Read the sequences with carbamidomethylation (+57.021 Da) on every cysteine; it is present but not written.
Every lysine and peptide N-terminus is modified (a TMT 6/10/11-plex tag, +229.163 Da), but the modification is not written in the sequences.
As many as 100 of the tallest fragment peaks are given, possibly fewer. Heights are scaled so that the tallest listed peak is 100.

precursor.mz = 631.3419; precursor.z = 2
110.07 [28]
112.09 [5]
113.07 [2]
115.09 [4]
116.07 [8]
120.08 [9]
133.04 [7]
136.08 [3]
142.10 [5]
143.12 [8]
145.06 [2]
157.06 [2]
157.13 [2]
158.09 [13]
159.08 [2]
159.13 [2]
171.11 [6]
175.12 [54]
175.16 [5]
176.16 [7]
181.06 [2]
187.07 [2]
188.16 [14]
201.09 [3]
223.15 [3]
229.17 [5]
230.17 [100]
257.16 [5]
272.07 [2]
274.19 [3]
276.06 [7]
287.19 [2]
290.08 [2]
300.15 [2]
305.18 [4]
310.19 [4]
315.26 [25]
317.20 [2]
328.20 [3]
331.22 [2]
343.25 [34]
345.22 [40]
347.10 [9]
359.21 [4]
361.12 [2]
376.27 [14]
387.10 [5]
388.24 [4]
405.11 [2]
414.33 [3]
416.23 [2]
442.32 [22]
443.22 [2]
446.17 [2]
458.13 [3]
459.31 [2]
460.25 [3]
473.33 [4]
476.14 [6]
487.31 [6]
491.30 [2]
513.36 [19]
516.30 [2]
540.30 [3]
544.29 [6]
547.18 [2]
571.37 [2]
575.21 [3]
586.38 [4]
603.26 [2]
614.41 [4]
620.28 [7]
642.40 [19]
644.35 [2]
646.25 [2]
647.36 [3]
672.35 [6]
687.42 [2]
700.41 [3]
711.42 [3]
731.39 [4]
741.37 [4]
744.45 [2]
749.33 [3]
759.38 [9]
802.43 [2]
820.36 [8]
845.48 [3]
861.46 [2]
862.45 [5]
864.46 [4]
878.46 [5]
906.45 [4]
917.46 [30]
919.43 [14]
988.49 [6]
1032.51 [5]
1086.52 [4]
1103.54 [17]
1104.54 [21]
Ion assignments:
mz,ion
175.12,y1+ +R
274.19,y2+ +V
345.22,y3+ +A
460.25,y4+ +N[Deamidated]
620.28,y5+ +C
749.33,y6+ +E
820.36,y7+ +A
919.43,y8+ +V
343.25,b1+ +I
442.32,b2+ +V
513.36,b3+ +A
642.40,b4+ +E
802.43,b5+ +C
917.46,b6+ +N[Deamidated]
988.49,b7+ +A
158.09,y1-NH3+
257.16,y2-NH3+
328.20,y3-NH3+
443.22,y4-NH3+
603.26,y5-NH3+
315.26,a1+
414.33,a2+
614.41,a4+
143.12,internal VA-CO
159.08,internal N[Deamidated]A-CO
171.11,internal VA
187.07,internal N[Deamidated]A
201.09,internal AE
272.07,internal EC-H2O
276.06,internal CN[Deamidated]
290.08,internal EC
300.15,internal VAE
347.10,internal CN[Deamidated]A
361.12,internal AEC
387.10,internal ECN[Deamidated]-H2O
405.11,internal ECN[Deamidated]
446.17,internal CN[Deamidated]AV
476.14,internal AECN[Deamidated]
112.09,imm R-NH3
133.04,imm C(cam)
230.17,tag ion
Rank 1: IVAECN[Deamidated]AVR
Posterior probability: 99%
Modified residues: deamidation on N6 | Formula: C50[13C]4H93N14[15N]O17S | Theoretical neutral mass: 1260.6699 Da | Precursor error: -0.5 ppm | Share of listed intensity explained: 63% | Bond coverage: 8 of 8 | Neutral mass: 1260.669 Da | Order taken from the database: none

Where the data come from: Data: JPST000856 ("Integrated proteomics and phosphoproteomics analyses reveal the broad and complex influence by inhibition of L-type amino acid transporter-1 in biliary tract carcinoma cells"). Sampled organism(s): Homo sapiens. The sample: strain: KKU-213; material: biliary tract cancer cells; extract: whole proteome. The peptides come from proteins digested with trypsin. Measurements were performed with Q Exactive as the instrument.